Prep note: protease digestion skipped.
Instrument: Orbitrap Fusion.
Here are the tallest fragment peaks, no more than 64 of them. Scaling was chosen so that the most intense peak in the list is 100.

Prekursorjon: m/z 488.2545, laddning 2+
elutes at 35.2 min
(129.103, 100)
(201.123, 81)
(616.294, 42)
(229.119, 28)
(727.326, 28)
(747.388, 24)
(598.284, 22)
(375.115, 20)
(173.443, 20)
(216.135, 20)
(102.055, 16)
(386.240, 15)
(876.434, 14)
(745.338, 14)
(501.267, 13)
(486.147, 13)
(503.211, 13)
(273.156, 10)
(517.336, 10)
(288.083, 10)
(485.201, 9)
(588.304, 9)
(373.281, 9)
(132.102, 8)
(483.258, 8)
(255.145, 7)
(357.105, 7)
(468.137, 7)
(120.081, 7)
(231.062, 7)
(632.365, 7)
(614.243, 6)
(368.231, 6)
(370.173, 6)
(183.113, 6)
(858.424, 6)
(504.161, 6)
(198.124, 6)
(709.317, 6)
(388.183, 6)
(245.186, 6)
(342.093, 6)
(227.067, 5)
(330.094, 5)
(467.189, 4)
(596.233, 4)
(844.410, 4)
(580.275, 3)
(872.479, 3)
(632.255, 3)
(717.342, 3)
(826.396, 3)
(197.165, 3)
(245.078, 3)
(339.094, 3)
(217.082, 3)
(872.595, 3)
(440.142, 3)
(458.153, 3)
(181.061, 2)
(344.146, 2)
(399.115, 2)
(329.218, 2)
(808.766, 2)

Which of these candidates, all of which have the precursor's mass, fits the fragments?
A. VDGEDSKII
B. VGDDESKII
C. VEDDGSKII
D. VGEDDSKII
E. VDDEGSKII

Choose C, VEDDGSKII.

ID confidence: high, 99%
Assigned peaks: E immonium (102.055), y1 (132.102), a2 (201.123), b2 (229.119), y2 (245.186), internal GSK-H2O (255.145), internal GSK (273.156), internal DDG (288.083), internal SKI (329.218), b3 (344.146), y3 (373.281), internal DDGS (375.115), internal GSKI (386.240), internal DGSK (388.183), y5 (517.336), y6 (632.365), y7 (747.388), b8-H2O (826.396), b8 (844.410), y8-H2O (858.424), y8 (876.434)